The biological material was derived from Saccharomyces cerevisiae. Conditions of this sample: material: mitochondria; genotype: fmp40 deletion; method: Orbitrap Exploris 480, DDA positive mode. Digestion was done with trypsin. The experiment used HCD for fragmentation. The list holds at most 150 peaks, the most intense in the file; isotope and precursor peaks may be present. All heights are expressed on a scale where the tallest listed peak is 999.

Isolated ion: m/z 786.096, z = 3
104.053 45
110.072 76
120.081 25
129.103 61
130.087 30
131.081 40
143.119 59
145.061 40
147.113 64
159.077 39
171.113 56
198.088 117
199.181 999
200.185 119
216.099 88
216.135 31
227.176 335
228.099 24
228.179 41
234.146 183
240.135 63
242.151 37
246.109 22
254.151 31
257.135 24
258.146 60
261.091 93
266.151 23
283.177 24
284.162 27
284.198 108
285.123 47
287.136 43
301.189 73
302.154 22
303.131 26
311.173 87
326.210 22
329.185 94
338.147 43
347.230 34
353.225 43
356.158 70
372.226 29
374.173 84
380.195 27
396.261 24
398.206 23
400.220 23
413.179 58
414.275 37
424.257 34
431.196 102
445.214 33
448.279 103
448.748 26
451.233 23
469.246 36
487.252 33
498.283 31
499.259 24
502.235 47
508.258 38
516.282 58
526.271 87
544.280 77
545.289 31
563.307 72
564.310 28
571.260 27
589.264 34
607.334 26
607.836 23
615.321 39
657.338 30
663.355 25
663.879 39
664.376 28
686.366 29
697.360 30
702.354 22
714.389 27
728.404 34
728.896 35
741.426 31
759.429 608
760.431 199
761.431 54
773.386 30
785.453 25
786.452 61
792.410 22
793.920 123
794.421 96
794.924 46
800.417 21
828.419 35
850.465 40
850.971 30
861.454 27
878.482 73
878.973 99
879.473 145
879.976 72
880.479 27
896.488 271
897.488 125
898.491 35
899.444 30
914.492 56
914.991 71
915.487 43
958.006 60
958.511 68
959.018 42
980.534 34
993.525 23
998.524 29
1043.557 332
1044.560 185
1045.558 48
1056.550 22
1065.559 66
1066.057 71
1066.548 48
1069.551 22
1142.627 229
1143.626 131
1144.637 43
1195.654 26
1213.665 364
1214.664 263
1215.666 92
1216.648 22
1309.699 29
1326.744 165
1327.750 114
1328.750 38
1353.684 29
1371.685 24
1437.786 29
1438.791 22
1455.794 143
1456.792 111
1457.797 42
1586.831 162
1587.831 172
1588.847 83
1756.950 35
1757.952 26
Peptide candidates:
1. LLGSASAGIMEIAVFHPVDTISK - 0.99
Modified residues: none; Formula: C106H174N26O32S; Calculated mass: 2355.2508 Da; Matched intensity: 81%; Bonds covered: 20 of 22; Protein: Mitochondrial GTP/GDP carrier protein 1 (GGC1, P38988); Order taken from the database: P17-V18
Assigned peaks: 104.053 is Imm-M | 110.072 is Imm-H | 120.081 is Imm-F | 129.103 is y1-H2O | 130.087 is y1-NH3 | 131.081 is int. SA-CO | 143.119 is int. LG-CO | 145.061 is int. GS | 147.113 is y1 | 159.077 is int. SA | 171.113 is int. LG | 198.088 is int. GSA-H2O | 199.181 is a2 | 200.185 is a2 M+1 | 216.099 is int. GSA | 216.135 is y2-H2O | 227.176 is b2 | 228.099 is int. SAS-H2O | 228.179 is b2 M+1 | 234.146 is y2 | 240.135 is int. LGS-H2O | 242.151 is int. AGI | 246.109 is int. SAS | 258.146 is int. LGS | 261.091 is int. ME | 284.198 is b3 | 287.136 is int. ASAG | 302.154 is int. GIM | 303.131 is int. GSAS | 329.185 is int. LGSA | 347.230 is y3 | 424.257 is b5-H2O | 431.196 is int. GIME | 445.214 is int. MEIA | 448.279 is y4 | 448.748 is y8(2+) | 563.307 is y5 | 564.310 is y5 M+1 | 607.334 is y11(2+) | 607.836 is y11(2+) M+1 | 663.879 is y12(2+) | 664.376 is y12(2+) M+1 | 728.404 is y13(2+) | 759.429 is y7 | 760.431 is y7 M+1 | 761.431 is y7 M+2 | 793.920 is y14(2+) | 794.421 is y14(2+) M+1 | 794.924 is y14(2+) M+2 | 850.465 is y15(2+) | 850.971 is y15(2+) M+1 | 878.482 is y8-H2O | 878.973 is y16(2+) | 879.473 is y16(2+) M+1 | 879.976 is y16(2+) M+2 | 880.479 is y16(2+) M+3 | 896.488 is y8 | 897.488 is y8 M+1 | 898.491 is y8 M+2 | 914.492 is y17(2+) | 914.991 is y17(2+) M+1 | 915.487 is y17(2+) M+2 | 958.006 is y18(2+) | 958.511 is y18(2+) M+1 | 959.018 is y18(2+) M+2 | 993.525 is y19(2+) | 1043.557 is y9 | 1044.560 is y9 M+1 | 1045.558 is y9 M+2 | 1056.550 is y21-H2O(2+) | 1065.559 is y21(2+) | 1066.057 is y21(2+) M+1 | 1142.627 is y10 | 1143.626 is y10 M+1 | 1144.637 is y10 M+2 | 1195.654 is y11-H2O | 1213.665 is y11 | 1214.664 is y11 M+1 | 1215.666 is y11 M+2 | 1326.744 is y12 | 1327.750 is y12 M+1 | 1328.750 is y12 M+2 | 1437.786 is y13-H2O | 1438.791 is y13-H2O M+1 | 1455.794 is y13 | 1456.792 is y13 M+1 | 1457.797 is y13 M+2 | 1586.831 is y14 | 1587.831 is y14 M+1 | 1588.847 is y14 M+2 | 1756.950 is y16 | 1757.952 is y16 M+1